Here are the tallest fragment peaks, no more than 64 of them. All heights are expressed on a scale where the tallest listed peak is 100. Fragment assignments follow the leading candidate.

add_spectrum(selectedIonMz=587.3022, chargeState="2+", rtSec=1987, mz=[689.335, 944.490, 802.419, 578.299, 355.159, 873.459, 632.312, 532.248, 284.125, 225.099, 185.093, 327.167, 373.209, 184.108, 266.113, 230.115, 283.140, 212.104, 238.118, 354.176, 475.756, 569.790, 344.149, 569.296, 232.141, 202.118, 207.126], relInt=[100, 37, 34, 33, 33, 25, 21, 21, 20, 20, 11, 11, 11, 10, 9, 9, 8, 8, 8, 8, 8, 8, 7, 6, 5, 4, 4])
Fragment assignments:
  202.118 a2
  212.104 b2-H2O
  230.115 b2
  232.141 y2
  283.140 b3-H2O
  284.125 b3-NH3
  354.176 b4-H2O
  355.159 b4-NH3
  578.299 p-H2O^2
  632.312 y6
  689.335 y7
  802.419 y8
  873.459 y9
  944.490 y10
First choice: QTAAIGNQTGGR - 99%
PTMs: none
Bond coverage: 6 of 11
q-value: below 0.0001
Protein: Glyoxalase family protein (SPO2570, Q5LQC2)
Residues: 62-73
Species: Ruegeria pomeroyi
Neutral mass: 1172.590 Da
Residues whose order the peaks leave open: Q1-T2, N7-G10, G11-R12

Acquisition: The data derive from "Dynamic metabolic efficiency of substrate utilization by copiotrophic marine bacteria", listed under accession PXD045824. The study's record names Alteromonas macleodii and Ruegeria pomeroyi DSS-3. The sample: strain: DSS-3; material: cells; medium: acetate. Enzyme used for proteolysis: trypsin. MS/MS acquired on Orbitrap Fusion.